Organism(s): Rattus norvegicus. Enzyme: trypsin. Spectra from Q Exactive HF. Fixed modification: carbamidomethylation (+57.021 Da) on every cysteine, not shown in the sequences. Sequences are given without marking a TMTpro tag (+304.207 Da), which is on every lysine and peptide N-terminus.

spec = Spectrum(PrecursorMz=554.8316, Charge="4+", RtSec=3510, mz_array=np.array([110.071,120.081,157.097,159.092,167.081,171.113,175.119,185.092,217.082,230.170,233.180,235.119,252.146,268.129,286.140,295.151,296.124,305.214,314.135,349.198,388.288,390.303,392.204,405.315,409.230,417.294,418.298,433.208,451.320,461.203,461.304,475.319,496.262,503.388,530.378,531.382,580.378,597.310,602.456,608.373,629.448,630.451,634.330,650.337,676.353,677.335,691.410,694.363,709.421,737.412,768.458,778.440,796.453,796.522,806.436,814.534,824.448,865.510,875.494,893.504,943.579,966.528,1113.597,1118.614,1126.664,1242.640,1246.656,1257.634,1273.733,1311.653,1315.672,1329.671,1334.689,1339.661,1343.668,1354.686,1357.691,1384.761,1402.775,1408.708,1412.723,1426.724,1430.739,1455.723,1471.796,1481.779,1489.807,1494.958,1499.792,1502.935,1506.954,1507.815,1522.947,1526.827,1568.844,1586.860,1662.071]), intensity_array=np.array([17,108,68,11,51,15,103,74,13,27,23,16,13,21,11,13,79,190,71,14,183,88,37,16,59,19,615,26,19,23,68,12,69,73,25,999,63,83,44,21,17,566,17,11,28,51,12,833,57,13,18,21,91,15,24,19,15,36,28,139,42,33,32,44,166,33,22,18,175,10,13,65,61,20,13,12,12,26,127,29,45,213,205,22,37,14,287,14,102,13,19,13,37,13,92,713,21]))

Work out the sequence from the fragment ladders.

The precursor ion (m/z 554.8316, charge 4+) has a neutral mass of 2215.297 Da.

From a start of water plus a proton (19.018), the y ions read from the C-terminal end:
y1 175.119: +156.101 = R
y3 409.230: +234.111 = tentatively A + Y, or F + S, or H + P, order unknown
y4 496.262: +87.032 = S
y5 597.310: +101.048 = T
y6 694.363: +97.053 = P
y7 1126.664: +432.301 = K(+304.21)
y8 1273.733: +147.069 = F
y9 1402.775: +129.042 = E
y10 1489.807: +87.032 = S
y11 1586.860: +97.053 = P
Taking the last y ion from MH+ leaves 629.44 = an open gap

Reading the b ions from the N-terminus, with a proton (1.007) as the start:
b1 418.298: +417.291 = L/I with the terminal +304.21
b2 531.382: +113.084 = L/I
b3 630.451: +99.069 = V
b5 814.534: +184.083 = tentatively P + S, order unknown
b6 943.579: +129.045 = E
b8 1522.947: +579.368 = tentatively F + K(+304.21), order unknown

Combined: LLVPSEFKPTS[gap 234.111]R. These steps give only the mass of each gap. Leu and Ile weigh the same, so both are written L.

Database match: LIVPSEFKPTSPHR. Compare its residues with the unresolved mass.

PH accounts for the 234.111 gap (calc. 234.112).
The peptide's calculated mass is 2215.297 Da.

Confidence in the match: firm, 99%
Fragment matches:
imm H 110.071
imm F 120.081
int(PS-CO) 157.097
int(PS-H2O) 167.081
y1 175.119
int(PS) 185.092
int(SE) 217.082
int(PH) 235.119
int(PTS-H2O) 268.129
int(PTS) 286.140
y2-NH3 295.151
int(PSE-H2O) 296.124
whole tag 305.214
int(PSE) 314.135
a1 390.303
y3-NH3 392.204
y3 409.230
b1 418.298
int(PSEF) 461.203
y4 496.262
a2 503.388
b2 531.382
int(FK) 580.378
y5 597.310
a3 602.456
b3 630.451
y6-H2O 676.353
y6-NH3 677.335
int(EFK-H2O) 691.410
y6 694.363
int(EFK) 709.421
int(SEFK) 796.453
b5-H2O 796.522
b5 814.534
int(PSEFK) 893.504
b6 943.579
y7 1126.664
y8 1273.733
y9-H2O 1384.761
y9 1402.775
y10-H2O 1471.796
y10 1489.807
a8 1494.958
b8 1522.947
y11-H2O 1568.844
y11 1586.860